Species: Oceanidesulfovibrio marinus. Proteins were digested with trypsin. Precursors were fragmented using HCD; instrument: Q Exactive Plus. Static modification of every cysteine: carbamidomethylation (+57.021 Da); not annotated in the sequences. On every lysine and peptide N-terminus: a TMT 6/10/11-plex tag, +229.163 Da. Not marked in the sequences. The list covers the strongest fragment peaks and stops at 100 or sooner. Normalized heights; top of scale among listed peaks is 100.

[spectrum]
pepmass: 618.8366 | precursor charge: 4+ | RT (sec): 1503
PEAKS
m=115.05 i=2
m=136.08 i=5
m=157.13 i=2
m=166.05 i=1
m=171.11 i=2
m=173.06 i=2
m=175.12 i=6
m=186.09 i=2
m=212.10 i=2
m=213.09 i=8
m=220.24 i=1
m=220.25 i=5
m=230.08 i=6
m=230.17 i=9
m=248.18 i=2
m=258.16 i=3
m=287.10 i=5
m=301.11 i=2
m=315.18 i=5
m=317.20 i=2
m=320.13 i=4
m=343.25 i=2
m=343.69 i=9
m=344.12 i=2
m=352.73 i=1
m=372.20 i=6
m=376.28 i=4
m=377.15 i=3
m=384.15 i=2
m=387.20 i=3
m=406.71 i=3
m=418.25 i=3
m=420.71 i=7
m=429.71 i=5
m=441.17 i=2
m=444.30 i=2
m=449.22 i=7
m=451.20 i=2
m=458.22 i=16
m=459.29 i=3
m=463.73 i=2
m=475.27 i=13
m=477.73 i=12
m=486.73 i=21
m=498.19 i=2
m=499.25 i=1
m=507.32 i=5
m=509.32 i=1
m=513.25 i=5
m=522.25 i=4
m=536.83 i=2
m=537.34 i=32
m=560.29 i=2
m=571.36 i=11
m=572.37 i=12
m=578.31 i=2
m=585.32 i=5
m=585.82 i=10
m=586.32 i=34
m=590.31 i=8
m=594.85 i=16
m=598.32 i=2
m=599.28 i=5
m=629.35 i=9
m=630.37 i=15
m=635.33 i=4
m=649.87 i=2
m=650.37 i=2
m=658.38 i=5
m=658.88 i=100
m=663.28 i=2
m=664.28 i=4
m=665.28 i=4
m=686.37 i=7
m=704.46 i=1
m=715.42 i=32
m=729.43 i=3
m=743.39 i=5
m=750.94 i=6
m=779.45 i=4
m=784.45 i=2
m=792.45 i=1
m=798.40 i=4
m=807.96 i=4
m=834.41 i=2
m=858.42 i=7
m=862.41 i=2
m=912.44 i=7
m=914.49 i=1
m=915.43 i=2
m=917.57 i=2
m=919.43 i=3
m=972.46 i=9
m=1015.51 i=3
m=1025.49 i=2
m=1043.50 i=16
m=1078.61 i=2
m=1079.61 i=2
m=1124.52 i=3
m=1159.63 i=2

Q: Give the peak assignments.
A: 175.12 y1; 704.46 y4; 352.73 y4^2; 917.57 y6; 459.29 y6^2; 537.34 y8^2; 594.85 y9^2; 630.37 y10^2; 658.88 y11^2; 715.42 y12^2; 750.94 y13^2; 779.45 y14^2; 807.96 y15^2; 317.20 b1; 418.25 b2; 475.27 b3; 629.35 b5; 686.37 b6; 743.39 b7; 858.42 b8; 915.43 b9; 972.46 b10; 1043.50 b11; 649.87 y11-H2O^2; 650.37 y11-NH3^2; 1025.49 b11-H2O; 658.38 a6; 1015.51 a11; 115.05 internal GG; 171.11 internal LG; 173.06 internal GD; 186.09 internal GGA; 212.10 internal GPG; 230.08 internal GGD; 287.10 internal GGGD; 301.11 internal DGGA; 384.15 internal PGGGD; 441.17 internal PGGGDG; 230.17 tag ion

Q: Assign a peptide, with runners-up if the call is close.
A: STGPGGGDGGALGADGVNVATKR
Chance of being right: 0.99
Lower-ranked matches: none in contention

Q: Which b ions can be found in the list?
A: b1, b2, b3, b5, b6, b7, b8, b9, b10 and b11.